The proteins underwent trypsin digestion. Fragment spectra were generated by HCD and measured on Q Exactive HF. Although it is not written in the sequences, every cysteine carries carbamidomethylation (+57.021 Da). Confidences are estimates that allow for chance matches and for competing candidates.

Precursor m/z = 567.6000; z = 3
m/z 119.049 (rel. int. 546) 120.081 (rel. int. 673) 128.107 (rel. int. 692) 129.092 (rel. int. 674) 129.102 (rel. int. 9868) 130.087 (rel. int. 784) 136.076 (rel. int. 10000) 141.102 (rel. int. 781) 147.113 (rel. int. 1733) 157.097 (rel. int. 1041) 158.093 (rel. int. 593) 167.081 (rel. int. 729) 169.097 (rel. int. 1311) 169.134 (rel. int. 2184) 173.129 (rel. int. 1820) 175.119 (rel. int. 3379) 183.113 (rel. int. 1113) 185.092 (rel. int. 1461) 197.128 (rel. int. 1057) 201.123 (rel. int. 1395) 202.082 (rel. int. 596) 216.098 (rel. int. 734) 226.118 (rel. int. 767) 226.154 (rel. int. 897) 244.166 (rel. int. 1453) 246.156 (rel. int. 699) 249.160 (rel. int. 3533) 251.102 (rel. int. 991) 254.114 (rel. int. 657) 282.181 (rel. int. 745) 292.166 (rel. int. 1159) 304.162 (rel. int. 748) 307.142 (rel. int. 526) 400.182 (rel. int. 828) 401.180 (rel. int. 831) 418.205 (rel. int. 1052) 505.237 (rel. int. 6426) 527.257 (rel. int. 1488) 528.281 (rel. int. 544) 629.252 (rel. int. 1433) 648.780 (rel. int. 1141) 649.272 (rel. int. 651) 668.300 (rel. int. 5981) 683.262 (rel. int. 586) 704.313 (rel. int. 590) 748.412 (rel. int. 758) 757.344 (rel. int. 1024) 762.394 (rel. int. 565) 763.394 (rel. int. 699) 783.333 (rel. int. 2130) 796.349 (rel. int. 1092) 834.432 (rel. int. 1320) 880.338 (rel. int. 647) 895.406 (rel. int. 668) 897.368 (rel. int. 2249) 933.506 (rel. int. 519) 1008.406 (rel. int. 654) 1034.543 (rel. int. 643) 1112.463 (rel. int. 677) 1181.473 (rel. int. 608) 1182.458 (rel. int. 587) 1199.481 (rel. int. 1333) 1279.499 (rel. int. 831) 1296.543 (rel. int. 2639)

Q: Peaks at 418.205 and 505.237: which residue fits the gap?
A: Gap of 87.032 observed, consistent with residue mass 87.032 for serine (S).

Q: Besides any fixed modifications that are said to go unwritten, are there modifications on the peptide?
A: No modification to report.

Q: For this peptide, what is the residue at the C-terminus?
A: Arginine [R].

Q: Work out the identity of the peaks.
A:
136.076,immonium Y
157.097,int. PS-CO
158.093,y1-NH3
167.081,int. PS-H2O
175.119,y1
185.092,int. PS
202.082,int. SN
216.098,int. SQ
226.154,int. KP
249.160,a2
251.102,int. YS
292.166,int. YK
304.162,y2
400.182,int. PSSQ
401.180,y3-NH3
418.205,y3
505.237,y4
629.252,int. PSSQND
648.780,y11²⁺
668.300,y5
704.313,y12-NH3²⁺
783.333,y6
880.338,y7-NH3
897.368,y7
1008.406,y8-NH3
1112.463,y9
1181.473,y10-H2O
1182.458,y10-NH3
1199.481,y10
1296.543,y11

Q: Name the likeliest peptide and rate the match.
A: IYKPSSQNDYSNER
How sure: 99%

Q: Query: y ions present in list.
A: y1, y2, y3, y4, y5, y6, y7, y9, y10 and y11.